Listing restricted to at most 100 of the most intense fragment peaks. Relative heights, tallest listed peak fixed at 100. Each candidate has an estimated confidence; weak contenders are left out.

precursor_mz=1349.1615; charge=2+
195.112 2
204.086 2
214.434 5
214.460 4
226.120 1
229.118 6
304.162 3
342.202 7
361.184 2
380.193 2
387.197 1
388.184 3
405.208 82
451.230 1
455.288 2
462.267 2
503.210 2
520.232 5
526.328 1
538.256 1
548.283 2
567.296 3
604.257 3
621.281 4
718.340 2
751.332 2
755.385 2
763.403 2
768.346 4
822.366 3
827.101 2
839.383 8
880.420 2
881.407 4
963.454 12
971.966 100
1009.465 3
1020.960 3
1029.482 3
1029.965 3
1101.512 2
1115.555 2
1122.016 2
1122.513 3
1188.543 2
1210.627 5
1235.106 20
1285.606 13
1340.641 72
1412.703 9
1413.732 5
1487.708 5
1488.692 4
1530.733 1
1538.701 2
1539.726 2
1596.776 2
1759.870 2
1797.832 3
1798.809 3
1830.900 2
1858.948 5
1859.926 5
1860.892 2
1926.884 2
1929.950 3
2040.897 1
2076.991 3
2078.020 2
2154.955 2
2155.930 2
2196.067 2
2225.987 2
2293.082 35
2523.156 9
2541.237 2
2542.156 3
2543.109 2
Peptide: VEIIANDQGNRTTPSYVAFTDTER
How sure: 0.99
Elemental formula: C115H181N33O42; Calculated monoisotopic mass: 2696.3042 Da; Mass error: +1.6 ppm; Share of listed intensity explained: 83%; Stretches of unproven order: V1-E2, Q8-R11
Annotation: b2 = 229.118; y2 = 304.162; b3 = 342.202; y3-H2O = 387.197; y3-NH3 = 388.184; y3 = 405.208; b4 = 455.288; y4-NH3 = 503.210; y4 = 520.232; b5 = 526.328; y5-NH3 = 604.257; y5 = 621.281; y6-NH3 = 751.332; b7 = 755.385; y6 = 768.346; y7-NH3 = 822.366; y7 = 839.383; b16 2+ = 880.420; y17-NH3 2+ = 963.454; y17 2+ = 971.966; y18-NH3 2+ = 1020.960; y18 2+ = 1029.482; y9 = 1101.512; y20 2+ = 1122.016; y20 2+ M+1 = 1122.513; y10 = 1188.543; b11 = 1210.627; y22 2+ = 1235.106; y11 = 1285.606; p-NH3 2+ = 1340.641; b13 = 1412.703; y13 = 1487.708; b15 = 1596.776; b16 = 1759.870; y16-NH3 = 1797.832; b17 = 1858.948; b18 = 1929.950; y18-NH3 = 2040.897; y19-NH3 = 2154.955; y20-NH3 = 2225.987; b21 = 2293.082; b23 = 2523.156

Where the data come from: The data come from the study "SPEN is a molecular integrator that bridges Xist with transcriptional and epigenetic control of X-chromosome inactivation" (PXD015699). Species of origin: Mus musculus. Conditions of this sample: material: nuclear extract; extract: GFP-trap immunoprecipitate. Digestion protease: trypsin. Fragmentation by HCD; spectra measured on Q Exactive HF-X.